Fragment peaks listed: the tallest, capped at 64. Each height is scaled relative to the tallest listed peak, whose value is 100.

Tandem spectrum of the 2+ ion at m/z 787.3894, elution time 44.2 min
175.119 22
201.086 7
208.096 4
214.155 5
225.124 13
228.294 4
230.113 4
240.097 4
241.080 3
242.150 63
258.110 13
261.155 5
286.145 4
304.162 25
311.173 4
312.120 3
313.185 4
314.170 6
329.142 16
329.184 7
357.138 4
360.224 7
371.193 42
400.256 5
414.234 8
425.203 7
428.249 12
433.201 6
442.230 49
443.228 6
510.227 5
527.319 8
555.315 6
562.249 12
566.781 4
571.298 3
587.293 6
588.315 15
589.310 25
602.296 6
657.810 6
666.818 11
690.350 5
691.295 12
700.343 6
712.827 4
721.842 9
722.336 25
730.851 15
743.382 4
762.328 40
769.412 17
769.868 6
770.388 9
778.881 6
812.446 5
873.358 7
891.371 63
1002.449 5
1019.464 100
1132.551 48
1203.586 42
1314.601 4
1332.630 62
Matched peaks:
| m/z | ion |
|---|---|
| 175.119 | y1 |
| 201.086 | internal-EA |
| 214.155 | a2 |
| 225.124 | b2-NH3 |
| 230.113 | internal-QE-CO |
| 240.097 | internal-QE-H2O |
| 242.150 | b2 |
| 258.110 | internal-QE |
| 304.162 | y2 |
| 311.173 | internal-KEA-H2O |
| 314.170 | internal-EAI |
| 329.184 | internal-KEA |
| 371.193 | b3 |
| 414.234 | a4 |
| 425.203 | b4-NH3 |
| 433.201 | y3 |
| 442.230 | b4 |
| 527.319 | a5 |
| 555.315 | b5 |
| 562.249 | y4 |
| 566.781 | y9^2 |
| 602.296 | y10^2 |
| 657.810 | y11-H2O^2 |
| 666.818 | y11^2 |
| 691.295 | y5 |
| 721.842 | y12-H2O^2 |
| 722.336 | y12-NH3^2 |
| 730.851 | y12^2 |
| 762.328 | y6 |
| 778.881 | prec-NH3^2 |
| 812.446 | b7 |
| 873.358 | y7-H2O |
| 891.371 | y7 |
| 1002.449 | y8-NH3 |
| 1019.464 | y8 |
| 1132.551 | y9 |
| 1203.586 | y10 |
| 1332.630 | y11 |
Shortlist:
- IQEAIKEAEEEER (secure, 99%)
Modified residues: none
Elemental formula: C65H108N18O27
Calculated monoisotopic mass: 1572.7631 Da
Mass error: +0.7 ppm
Share of listed intensity explained: 81%
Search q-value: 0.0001
Precursor neutral mass: 1572.764 Da
Order not shown by the fragments: none

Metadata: Taxon: Bombyx mori. Sample conditions: material: whole animal; time: egg, freshly laid (white); stage: egg. Peptides were generated by digestion with trypsin. Recorded with HCD fragmentation (instrument: Orbitrap Exploris 480).